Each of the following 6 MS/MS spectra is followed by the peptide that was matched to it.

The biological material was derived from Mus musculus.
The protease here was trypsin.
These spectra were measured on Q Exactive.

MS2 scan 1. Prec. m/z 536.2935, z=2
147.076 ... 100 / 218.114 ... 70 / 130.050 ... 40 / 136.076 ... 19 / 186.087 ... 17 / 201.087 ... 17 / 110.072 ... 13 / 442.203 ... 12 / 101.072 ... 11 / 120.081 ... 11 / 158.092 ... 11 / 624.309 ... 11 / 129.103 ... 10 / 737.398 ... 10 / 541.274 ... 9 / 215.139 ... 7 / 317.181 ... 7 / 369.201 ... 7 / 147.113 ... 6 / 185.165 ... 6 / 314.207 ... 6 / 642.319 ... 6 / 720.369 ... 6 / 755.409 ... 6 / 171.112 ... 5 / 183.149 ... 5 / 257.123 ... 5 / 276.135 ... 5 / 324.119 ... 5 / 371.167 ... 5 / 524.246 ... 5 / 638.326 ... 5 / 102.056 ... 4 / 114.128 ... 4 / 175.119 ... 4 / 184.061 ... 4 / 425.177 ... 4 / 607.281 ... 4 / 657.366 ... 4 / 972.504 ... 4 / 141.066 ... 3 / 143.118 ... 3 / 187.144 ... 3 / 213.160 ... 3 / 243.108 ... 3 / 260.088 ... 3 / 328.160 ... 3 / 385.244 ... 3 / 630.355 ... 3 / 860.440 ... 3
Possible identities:
- NAGQAVTIVAQ, probability 99%
Formula: C45H78N14O16
Species: Mus musculus
Precursor neutral mass: 1070.572 Da
What each peak is:
147.076 ... 100 (y1) / 218.114 ... 70 (y2) / 130.050 ... 40 (y1-NH3) / 136.076 ... 19 (?) / 186.087 ... 17 (b2) / 201.087 ... 17 (y2-NH3) / 110.072 ... 13 (?) / 442.203 ... 12 (b5) / 101.072 ... 11 (imm(Q)) / 120.081 ... 11 (?) / 158.092 ... 11 (a2) / 624.309 ... 11 (b7-H2O) / 129.103 ... 10 (?) / 737.398 ... 10 (b8-H2O) / 541.274 ... 9 (b6) / 215.139 ... 7 (int TI) / 317.181 ... 7 (y3) / 369.201 ... 7 (?) / 147.113 ... 6 (?) / 185.165 ... 6 (int IV-CO) / 314.207 ... 6 (int VTI) / 642.319 ... 6 (b7) / 720.369 ... 6 (?) / 755.409 ... 6 (b8) / 171.112 ... 5 (int AV) / 183.149 ... 5 (?) / 257.123 ... 5 (int AGQ) / 276.135 ... 5 (?) / 324.119 ... 5 (?) / 371.167 ... 5 (b4) / 524.246 ... 5 (b6-NH3) / 638.326 ... 5 (?) / 102.056 ... 4 (?) / 114.128 ... 4 (?) / 175.119 ... 4 (?) / 184.061 ... 4 (?) / 425.177 ... 4 (b5-NH3) / 607.281 ... 4 (?) / 657.366 ... 4 (?) / 972.504 ... 4 (?) / 141.066 ... 3 (?) / 143.118 ... 3 (int AV-CO) / 187.144 ... 3 (int TI-CO) / 213.160 ... 3 (int IV) / 243.108 ... 3 (b3) / 260.088 ... 3 (?) / 328.160 ... 3 (int AGQA) / 385.244 ... 3 (int AVTI) / 630.355 ... 3 (?) / 860.440 ... 3 (?)

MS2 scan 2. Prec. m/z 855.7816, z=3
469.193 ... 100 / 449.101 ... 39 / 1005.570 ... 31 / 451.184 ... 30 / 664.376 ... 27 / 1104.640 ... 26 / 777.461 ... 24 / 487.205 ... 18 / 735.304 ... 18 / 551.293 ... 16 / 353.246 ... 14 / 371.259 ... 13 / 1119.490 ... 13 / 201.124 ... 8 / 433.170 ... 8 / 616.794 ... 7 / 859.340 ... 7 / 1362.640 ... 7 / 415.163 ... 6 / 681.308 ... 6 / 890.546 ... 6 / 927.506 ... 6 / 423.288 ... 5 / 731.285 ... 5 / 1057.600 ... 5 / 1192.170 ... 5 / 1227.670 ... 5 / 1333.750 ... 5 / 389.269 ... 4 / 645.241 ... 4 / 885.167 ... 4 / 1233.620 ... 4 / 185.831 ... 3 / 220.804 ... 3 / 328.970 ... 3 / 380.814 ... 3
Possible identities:
- N(deam)GEEQTAQFLLEVVDILLNYVR via the M+1 peak, probability 85%
Formula: C115H182N28O38
Species: Mus musculus
Precursor neutral mass: 2564.323 Da (M+1 peak)
What each peak is:
469.193 ... 100 (?) / 449.101 ... 39 (?) / 1005.570 ... 31 (y8) / 451.184 ... 30 (?) / 664.376 ... 27 (y5) / 1104.640 ... 26 (y9) / 777.461 ... 24 (y6) / 487.205 ... 18 (?) / 735.304 ... 18 (?) / 551.293 ... 16 (y4) / 353.246 ... 14 (?) / 371.259 ... 13 (?) / 1119.490 ... 13 (b10) / 201.124 ... 8 (?) / 433.170 ... 8 (?) / 616.794 ... 7 (?) / 859.340 ... 7 (b8) / 1362.640 ... 7 (?) / 415.163 ... 6 (?) / 681.308 ... 6 (?) / 890.546 ... 6 (y7) / 927.506 ... 6 (?) / 423.288 ... 5 (?) / 731.285 ... 5 (b7) / 1057.600 ... 5 (?) / 1192.170 ... 5 (?) / 1227.670 ... 5 (?) / 1333.750 ... 5 (?) / 389.269 ... 4 (?) / 645.241 ... 4 (?) / 885.167 ... 4 (?) / 1233.620 ... 4 (?) / 185.831 ... 3 (?) / 220.804 ... 3 (?) / 328.970 ... 3 (?) / 380.814 ... 3 (?)

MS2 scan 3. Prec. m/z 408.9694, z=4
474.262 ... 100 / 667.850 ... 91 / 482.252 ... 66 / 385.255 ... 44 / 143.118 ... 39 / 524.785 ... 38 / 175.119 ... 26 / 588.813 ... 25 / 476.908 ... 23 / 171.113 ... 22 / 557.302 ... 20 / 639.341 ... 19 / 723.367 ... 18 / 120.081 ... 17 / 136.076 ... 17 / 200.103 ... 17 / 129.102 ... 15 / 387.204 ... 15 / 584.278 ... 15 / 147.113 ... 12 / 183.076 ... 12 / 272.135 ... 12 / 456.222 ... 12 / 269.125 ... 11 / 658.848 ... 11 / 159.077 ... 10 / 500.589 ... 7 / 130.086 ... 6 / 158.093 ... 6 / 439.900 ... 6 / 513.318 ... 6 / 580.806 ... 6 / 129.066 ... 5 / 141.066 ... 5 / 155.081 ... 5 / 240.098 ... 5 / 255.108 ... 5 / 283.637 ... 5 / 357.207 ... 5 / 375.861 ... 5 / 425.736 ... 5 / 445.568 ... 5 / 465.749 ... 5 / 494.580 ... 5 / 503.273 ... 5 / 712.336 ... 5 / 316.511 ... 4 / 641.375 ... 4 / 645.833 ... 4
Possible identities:
- VAQGTQTPHRPSTPR, probability 99%
Formula: C68H113N25O22
Species: Mus musculus
Precursor neutral mass: 1631.848 Da
What each peak is:
474.262 ... 100 (y8^2) / 667.850 ... 91 (y12^2) / 482.252 ... 66 (?) / 385.255 ... 44 (?) / 143.118 ... 39 (a2) / 524.785 ... 38 (y9^2) / 175.119 ... 26 (y1) / 588.813 ... 25 (y10^2) / 476.908 ... 23 (?) / 171.113 ... 22 (b2) / 557.302 ... 20 (y5) / 639.341 ... 19 (y11^2) / 723.367 ... 18 (y13-NH3^2) / 120.081 ... 17 (?) / 136.076 ... 17 (?) / 200.103 ... 17 (int AQ) / 129.102 ... 15 (?) / 387.204 ... 15 (?) / 584.278 ... 15 (?) / 147.113 ... 12 (?) / 183.076 ... 12 (?) / 272.135 ... 12 (?) / 456.222 ... 12 (?) / 269.125 ... 11 (?) / 658.848 ... 11 (y12-H2O^2) / 159.077 ... 10 (int GT) / 500.589 ... 7 (?) / 130.086 ... 6 (?) / 158.093 ... 6 (y1-NH3) / 439.900 ... 6 (?) / 513.318 ... 6 (?) / 580.806 ... 6 (?) / 129.066 ... 5 (?) / 141.066 ... 5 (int GT-H2O) / 155.081 ... 5 (?) / 240.098 ... 5 (?) / 255.108 ... 5 (?) / 283.637 ... 5 (?) / 357.207 ... 5 (y6^2) / 375.861 ... 5 (?) / 425.736 ... 5 (y7^2) / 445.568 ... 5 (y12^3) / 465.749 ... 5 (y8-NH3^2) / 494.580 ... 5 (?) / 503.273 ... 5 (?) / 712.336 ... 5 (?) / 316.511 ... 4 (y8^3) / 641.375 ... 4 (?) / 645.833 ... 4 (?)

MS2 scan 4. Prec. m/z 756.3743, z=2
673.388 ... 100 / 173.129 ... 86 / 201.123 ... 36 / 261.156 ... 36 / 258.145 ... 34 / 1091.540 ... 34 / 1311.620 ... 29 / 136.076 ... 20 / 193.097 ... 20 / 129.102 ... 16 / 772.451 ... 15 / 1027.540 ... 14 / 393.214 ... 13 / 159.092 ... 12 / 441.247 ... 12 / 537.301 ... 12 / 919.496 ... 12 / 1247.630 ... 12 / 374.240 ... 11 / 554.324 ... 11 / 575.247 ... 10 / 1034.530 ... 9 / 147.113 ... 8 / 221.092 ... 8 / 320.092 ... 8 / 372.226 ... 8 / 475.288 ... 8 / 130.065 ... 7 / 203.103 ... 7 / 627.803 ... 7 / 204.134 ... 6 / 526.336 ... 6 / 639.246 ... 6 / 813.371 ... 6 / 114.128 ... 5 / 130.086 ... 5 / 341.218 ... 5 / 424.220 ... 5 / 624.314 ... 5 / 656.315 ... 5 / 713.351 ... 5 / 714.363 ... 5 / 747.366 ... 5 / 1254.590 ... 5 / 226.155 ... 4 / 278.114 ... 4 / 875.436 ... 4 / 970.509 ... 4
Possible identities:
- TVGYGDM(ox)VPTTIGGK, probability 99%
Formula: C65H106N16O23S
Species: Mus musculus
Precursor neutral mass: 1510.734 Da
What each peak is:
673.388 ... 100 (y7) / 173.129 ... 86 (a2) / 201.123 ... 36 (b2) / 261.156 ... 36 (y3) / 258.145 ... 34 (b3) / 1091.540 ... 34 (y11) / 1311.620 ... 29 (y13) / 136.076 ... 20 (imm(Y)) / 193.097 ... 20 (int GY-CO) / 129.102 ... 16 (y1-H2O) / 772.451 ... 15 (y8) / 1027.540 ... 14 (y11-CH4SO) / 393.214 ... 13 (?) / 159.092 ... 12 (?) / 441.247 ... 12 (?) / 537.301 ... 12 (?) / 919.496 ... 12 (y9) / 1247.630 ... 12 (y13-CH4SO) / 374.240 ... 11 (y4) / 554.324 ... 11 (?) / 575.247 ... 10 (b6-H2O) / 1034.530 ... 9 (?) / 147.113 ... 8 (y1) / 221.092 ... 8 (int GY) / 320.092 ... 8 (int GDM(ox)) / 372.226 ... 8 (?) / 475.288 ... 8 (y5) / 130.065 ... 7 (?) / 203.103 ... 7 (int TT) / 627.803 ... 7 (y12^2) / 204.134 ... 6 (y2) / 526.336 ... 6 (?) / 639.246 ... 6 (?) / 813.371 ... 6 (?) / 114.128 ... 5 (?) / 130.086 ... 5 (y1-NH3) / 341.218 ... 5 (?) / 424.220 ... 5 (?) / 624.314 ... 5 (y13-CH4SO^2) / 656.315 ... 5 (y13^2) / 713.351 ... 5 (?) / 714.363 ... 5 (?) / 747.366 ... 5 (parent-H2O^2) / 1254.590 ... 5 (?) / 226.155 ... 4 (?) / 278.114 ... 4 (int GYG) / 875.436 ... 4 (?) / 970.509 ... 4 (?)

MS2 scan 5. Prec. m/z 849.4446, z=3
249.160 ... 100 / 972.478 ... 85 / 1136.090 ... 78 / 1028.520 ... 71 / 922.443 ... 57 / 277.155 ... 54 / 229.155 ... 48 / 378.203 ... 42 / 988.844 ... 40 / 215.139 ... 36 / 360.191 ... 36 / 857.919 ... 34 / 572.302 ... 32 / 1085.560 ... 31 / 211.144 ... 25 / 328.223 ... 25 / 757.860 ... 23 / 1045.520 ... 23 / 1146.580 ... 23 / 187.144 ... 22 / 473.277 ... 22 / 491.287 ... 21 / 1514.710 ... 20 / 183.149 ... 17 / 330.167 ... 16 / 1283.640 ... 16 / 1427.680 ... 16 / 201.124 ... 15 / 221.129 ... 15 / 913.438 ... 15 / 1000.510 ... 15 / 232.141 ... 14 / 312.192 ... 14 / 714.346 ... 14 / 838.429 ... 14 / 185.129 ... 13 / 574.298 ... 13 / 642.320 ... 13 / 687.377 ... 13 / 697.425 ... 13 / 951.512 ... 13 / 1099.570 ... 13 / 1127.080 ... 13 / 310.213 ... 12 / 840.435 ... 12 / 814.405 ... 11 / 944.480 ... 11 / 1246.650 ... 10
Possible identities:
- YITLLVESLSGSHTTQELENVGR, probability 99%
Formula: C110H180N30O39
Species: Mus musculus
Precursor neutral mass: 2545.312 Da
What each peak is:
249.160 ... 100 (a2) / 972.478 ... 85 (?) / 1136.090 ... 78 (?) / 1028.520 ... 71 (y19^2) / 922.443 ... 57 (y17^2) / 277.155 ... 54 (b2) / 229.155 ... 48 (?) / 378.203 ... 42 (b3) / 988.844 ... 40 (?) / 215.139 ... 36 (int IT) / 360.191 ... 36 (b3-H2O) / 857.919 ... 34 (y16^2) / 572.302 ... 32 (?) / 1085.560 ... 31 (?) / 211.144 ... 25 (?) / 328.223 ... 25 (int ITL) / 757.860 ... 23 (y14^2) / 1045.520 ... 23 (y9) / 1146.580 ... 23 (y10) / 187.144 ... 22 (int IT-CO) / 473.277 ... 22 (b4-H2O) / 491.287 ... 21 (b4) / 1514.710 ... 20 (y14) / 183.149 ... 17 (?) / 330.167 ... 16 (int ESL) / 1283.640 ... 16 (y11) / 1427.680 ... 16 (y13) / 201.124 ... 15 (int SL) / 221.129 ... 15 (?) / 913.438 ... 15 (y17-H2O^2) / 1000.510 ... 15 (?) / 232.141 ... 14 (y2) / 312.192 ... 14 (?) / 714.346 ... 14 (y13^2) / 838.429 ... 14 (?) / 185.129 ... 13 (?) / 574.298 ... 13 (y5) / 642.320 ... 13 (y11^2) / 687.377 ... 13 (y6) / 697.425 ... 13 (?) / 951.512 ... 13 (?) / 1099.570 ... 13 (?) / 1127.080 ... 13 (y21-NH3^2) / 310.213 ... 12 (int ITL-H2O) / 840.435 ... 12 (?) / 814.405 ... 11 (y15^2) / 944.480 ... 11 (y8) / 1246.650 ... 10 (?)

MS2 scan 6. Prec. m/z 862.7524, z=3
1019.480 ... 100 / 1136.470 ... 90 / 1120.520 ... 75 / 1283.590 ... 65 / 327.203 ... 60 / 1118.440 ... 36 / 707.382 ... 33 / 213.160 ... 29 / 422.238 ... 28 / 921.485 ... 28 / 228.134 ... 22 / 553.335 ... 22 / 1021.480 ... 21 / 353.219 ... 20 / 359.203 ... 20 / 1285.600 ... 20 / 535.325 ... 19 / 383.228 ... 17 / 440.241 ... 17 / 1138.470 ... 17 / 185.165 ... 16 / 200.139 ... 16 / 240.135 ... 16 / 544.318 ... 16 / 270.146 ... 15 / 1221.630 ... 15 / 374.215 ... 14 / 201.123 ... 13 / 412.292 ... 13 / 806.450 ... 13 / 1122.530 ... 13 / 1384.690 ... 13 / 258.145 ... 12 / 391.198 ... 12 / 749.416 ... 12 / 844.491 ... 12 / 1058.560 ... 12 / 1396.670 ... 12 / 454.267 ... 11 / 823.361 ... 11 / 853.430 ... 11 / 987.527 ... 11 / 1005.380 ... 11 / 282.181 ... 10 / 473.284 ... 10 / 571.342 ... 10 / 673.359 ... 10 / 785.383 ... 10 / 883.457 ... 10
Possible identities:
- FSPDGSYLAVGSNDGPVDVYAVAQR via the M+2 peak, probability 90%
Formula: C114H170N30O39
Species: Mus musculus
Precursor neutral mass: 2585.235 Da (M+2 peak)
What each peak is:
1019.480 ... 100 (b10-H2O) / 1136.470 ... 90 (?) / 1120.520 ... 75 (?) / 1283.590 ... 65 (?) / 327.203 ... 60 (?) / 1118.440 ... 36 (?) / 707.382 ... 33 (y6) / 213.160 ... 29 (?) / 422.238 ... 28 (?) / 921.485 ... 28 (y8) / 228.134 ... 22 (?) / 553.335 ... 22 (?) / 1021.480 ... 21 (?) / 353.219 ... 20 (?) / 359.203 ... 20 (?) / 1285.600 ... 20 (?) / 535.325 ... 19 (?) / 383.228 ... 17 (?) / 440.241 ... 17 (?) / 1138.470 ... 17 (?) / 185.165 ... 16 (?) / 200.139 ... 16 (?) / 240.135 ... 16 (?) / 544.318 ... 16 (y5) / 270.146 ... 15 (?) / 1221.630 ... 15 (?) / 374.215 ... 14 (y3) / 201.123 ... 13 (?) / 412.292 ... 13 (?) / 806.450 ... 13 (y7) / 1122.530 ... 13 (?) / 1384.690 ... 13 (?) / 258.145 ... 12 (?) / 391.198 ... 12 (?) / 749.416 ... 12 (?) / 844.491 ... 12 (?) / 1058.560 ... 12 (?) / 1396.670 ... 12 (?) / 454.267 ... 11 (?) / 823.361 ... 11 (?) / 853.430 ... 11 (?) / 987.527 ... 11 (?) / 1005.380 ... 11 (?) / 282.181 ... 10 (?) / 473.284 ... 10 (y4) / 571.342 ... 10 (?) / 673.359 ... 10 (?) / 785.383 ... 10 (?) / 883.457 ... 10 (?)